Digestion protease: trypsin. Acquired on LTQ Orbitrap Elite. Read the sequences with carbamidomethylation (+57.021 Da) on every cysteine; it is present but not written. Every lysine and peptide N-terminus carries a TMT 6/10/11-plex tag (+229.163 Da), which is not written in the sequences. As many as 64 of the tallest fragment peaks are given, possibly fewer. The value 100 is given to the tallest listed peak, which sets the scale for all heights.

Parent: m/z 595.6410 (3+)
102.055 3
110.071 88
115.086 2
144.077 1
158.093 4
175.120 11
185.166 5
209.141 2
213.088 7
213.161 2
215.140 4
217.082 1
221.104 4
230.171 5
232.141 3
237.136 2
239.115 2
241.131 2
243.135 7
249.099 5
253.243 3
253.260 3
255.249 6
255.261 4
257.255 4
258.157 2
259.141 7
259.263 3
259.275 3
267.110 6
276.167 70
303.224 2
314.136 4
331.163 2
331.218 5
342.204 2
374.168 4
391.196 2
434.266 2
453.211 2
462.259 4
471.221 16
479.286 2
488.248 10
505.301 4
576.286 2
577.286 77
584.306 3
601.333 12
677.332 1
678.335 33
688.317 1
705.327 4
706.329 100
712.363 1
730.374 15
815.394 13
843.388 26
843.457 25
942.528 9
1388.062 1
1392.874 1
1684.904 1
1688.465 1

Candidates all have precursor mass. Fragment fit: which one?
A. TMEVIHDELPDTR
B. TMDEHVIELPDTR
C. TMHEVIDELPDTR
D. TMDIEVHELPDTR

Option B.

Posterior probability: 0.99
Marked peaks:
immonium E: 102.06
immonium H: 110.07
y1-NH3: 158.09
y1: 175.12
internal VI-CO: 185.17
internal HV-CO: 209.14
internal PD: 213.09
internal VI: 213.16
internal IE-CO: 215.14
internal DT: 217.08
cleaved tag: 230.17
internal HV: 237.14
internal EH-CO: 239.12
internal IE: 243.14
internal EH-H2O: 249.10
y2-H2O: 258.16
y2-NH3: 259.14
internal EH: 267.11
y2: 276.17
a1: 303.22
internal PDT: 314.14
b1: 331.22
internal VIE: 342.20
y3-NH3: 374.17
y3: 391.20
a2: 434.27
b2: 462.26
y4-NH3: 471.22
y4: 488.25
b3: 577.29
y5-NH3: 584.31
y5: 601.33
a4: 678.34
b4-H2O: 688.32
b4: 706.33
y6-H2O: 712.36
y6: 730.37
a5: 815.39
b5: 843.39
y7: 843.46
y8: 942.53